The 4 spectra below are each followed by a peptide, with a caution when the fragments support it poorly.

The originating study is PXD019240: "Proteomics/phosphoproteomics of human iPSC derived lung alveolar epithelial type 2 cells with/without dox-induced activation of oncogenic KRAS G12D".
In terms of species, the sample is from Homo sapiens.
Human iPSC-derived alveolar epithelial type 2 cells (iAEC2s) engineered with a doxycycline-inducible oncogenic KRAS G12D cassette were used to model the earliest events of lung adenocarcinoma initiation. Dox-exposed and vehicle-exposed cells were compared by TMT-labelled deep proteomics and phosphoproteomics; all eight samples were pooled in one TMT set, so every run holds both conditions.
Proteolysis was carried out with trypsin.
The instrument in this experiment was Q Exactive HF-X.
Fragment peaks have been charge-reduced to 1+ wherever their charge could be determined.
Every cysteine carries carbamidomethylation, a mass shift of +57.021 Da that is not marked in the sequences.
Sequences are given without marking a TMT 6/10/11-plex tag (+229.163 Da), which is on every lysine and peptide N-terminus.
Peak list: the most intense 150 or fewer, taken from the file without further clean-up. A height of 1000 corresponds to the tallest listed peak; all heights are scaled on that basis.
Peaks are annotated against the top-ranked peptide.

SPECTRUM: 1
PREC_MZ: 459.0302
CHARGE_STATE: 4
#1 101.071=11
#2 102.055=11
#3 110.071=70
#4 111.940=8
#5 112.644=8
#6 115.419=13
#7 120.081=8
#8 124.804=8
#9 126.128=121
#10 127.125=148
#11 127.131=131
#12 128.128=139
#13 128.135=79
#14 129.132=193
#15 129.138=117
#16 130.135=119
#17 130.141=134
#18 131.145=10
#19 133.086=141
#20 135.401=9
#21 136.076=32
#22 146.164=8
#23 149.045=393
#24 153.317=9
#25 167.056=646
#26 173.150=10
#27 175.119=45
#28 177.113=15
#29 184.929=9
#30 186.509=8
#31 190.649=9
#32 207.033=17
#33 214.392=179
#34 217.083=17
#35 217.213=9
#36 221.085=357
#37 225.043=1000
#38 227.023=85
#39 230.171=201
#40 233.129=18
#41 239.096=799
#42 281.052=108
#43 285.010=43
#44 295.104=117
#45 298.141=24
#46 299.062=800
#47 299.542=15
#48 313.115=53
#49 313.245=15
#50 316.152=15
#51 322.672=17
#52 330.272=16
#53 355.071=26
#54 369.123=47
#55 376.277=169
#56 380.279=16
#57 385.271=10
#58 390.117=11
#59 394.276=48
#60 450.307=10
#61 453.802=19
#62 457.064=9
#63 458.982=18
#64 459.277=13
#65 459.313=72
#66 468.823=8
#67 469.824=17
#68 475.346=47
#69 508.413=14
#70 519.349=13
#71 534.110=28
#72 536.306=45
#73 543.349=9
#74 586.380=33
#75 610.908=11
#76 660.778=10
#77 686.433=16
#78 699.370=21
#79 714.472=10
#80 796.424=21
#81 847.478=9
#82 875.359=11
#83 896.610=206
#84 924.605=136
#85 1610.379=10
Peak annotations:
| m/z | ion |
|---|---|
| 110.071 | imm. H |
| 126.128 | reporter |
| 127.125 | reporter |
| 127.131 | reporter |
| 128.128 | reporter |
| 128.135 | reporter |
| 129.132 | reporter |
| 129.138 | reporter |
| 130.135 | reporter |
| 130.141 | reporter |
| 131.145 | reporter |
| 136.076 | imm. Y |
| 230.171 | whole tag |
| 376.277 | y1 |
| 385.271 | b3-H2O^2+ |
| 394.276 | b3^2+ |
| 453.802 | b4-H2O^2+ |
| 519.349 | b5^2+ |
| 536.306 | y2 |
| 699.370 | y3 |
| 796.424 | y4 |
| 896.610 | a4 |
| 924.605 | b4 |
Candidate: LKSHLPYCK
Certainty: fairly confident
Measured neutral mass: 1832.092 Da

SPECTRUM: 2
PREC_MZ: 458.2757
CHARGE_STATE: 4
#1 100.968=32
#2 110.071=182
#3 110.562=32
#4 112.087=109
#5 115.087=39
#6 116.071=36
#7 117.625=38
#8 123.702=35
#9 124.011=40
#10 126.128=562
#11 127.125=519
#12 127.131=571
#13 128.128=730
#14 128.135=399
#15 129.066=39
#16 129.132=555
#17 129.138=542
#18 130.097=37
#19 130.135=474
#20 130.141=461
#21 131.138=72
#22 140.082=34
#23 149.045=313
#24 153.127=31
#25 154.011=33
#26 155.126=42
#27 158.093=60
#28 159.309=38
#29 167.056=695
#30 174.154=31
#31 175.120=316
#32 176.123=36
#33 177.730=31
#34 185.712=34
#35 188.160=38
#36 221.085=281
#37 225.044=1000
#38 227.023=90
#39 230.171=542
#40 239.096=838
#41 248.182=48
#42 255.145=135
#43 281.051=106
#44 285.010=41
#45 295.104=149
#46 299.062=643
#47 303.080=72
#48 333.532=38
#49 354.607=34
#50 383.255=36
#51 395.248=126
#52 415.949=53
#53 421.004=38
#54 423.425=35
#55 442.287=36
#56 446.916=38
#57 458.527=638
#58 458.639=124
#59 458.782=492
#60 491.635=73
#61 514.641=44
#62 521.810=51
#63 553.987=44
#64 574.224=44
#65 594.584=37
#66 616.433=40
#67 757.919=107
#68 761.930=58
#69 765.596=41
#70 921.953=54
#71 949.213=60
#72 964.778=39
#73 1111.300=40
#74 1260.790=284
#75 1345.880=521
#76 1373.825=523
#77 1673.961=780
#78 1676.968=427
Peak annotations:
| m/z | ion |
|---|---|
| 112.087 | imm. R-NH3 |
| 126.128 | reporter |
| 127.125 | reporter |
| 127.131 | reporter |
| 128.128 | reporter |
| 128.135 | reporter |
| 129.132 | reporter |
| 129.138 | reporter |
| 130.135 | reporter |
| 130.141 | reporter |
| 131.138 | reporter |
| 158.093 | y1-NH3 |
| 175.120 | y1 |
| 176.123 | y1 M+1 |
| 230.171 | whole tag |
| 255.145 | y2-NH3 |
| 395.248 | b3^2+ |
| 1260.790 | b5 |
Candidate: KSDKNPNSPR
Certainty: tentative
Measured neutral mass: 1829.074 Da

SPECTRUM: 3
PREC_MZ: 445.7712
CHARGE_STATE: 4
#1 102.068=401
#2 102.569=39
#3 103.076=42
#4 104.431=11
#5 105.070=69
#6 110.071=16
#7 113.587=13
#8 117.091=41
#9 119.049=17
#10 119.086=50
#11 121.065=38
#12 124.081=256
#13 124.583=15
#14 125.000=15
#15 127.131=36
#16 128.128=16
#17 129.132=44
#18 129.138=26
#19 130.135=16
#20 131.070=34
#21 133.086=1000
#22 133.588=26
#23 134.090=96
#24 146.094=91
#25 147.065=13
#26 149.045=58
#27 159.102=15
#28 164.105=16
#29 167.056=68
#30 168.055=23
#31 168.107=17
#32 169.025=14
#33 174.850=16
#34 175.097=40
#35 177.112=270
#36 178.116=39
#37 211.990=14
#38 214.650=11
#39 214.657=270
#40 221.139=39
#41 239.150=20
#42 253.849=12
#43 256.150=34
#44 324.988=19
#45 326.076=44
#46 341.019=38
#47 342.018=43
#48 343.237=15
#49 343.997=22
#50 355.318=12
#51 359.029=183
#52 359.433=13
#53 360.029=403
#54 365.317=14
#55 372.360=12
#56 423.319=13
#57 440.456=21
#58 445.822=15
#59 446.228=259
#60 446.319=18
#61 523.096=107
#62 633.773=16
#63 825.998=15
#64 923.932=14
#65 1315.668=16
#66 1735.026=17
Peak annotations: no ion series assigned
Candidate: no peptide assigned
Measured neutral mass: 1779.056 Da

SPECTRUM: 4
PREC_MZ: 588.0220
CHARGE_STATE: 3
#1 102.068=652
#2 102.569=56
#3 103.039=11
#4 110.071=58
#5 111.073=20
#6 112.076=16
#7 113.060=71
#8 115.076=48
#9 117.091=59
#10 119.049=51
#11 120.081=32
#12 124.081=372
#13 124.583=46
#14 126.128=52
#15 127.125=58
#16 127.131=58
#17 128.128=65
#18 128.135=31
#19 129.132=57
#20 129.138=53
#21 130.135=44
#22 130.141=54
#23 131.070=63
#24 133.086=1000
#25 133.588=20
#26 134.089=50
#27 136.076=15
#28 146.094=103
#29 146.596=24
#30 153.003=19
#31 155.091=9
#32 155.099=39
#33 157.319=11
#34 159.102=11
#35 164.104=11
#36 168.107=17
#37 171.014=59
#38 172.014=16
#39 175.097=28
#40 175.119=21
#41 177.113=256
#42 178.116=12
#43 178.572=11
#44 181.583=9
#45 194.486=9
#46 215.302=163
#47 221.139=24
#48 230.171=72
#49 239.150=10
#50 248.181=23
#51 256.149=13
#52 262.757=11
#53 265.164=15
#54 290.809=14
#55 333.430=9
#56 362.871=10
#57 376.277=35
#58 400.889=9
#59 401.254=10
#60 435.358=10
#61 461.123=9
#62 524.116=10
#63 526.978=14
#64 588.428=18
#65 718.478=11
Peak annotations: no ion series assigned
Candidate: unassigned
Measured neutral mass: 1761.044 Da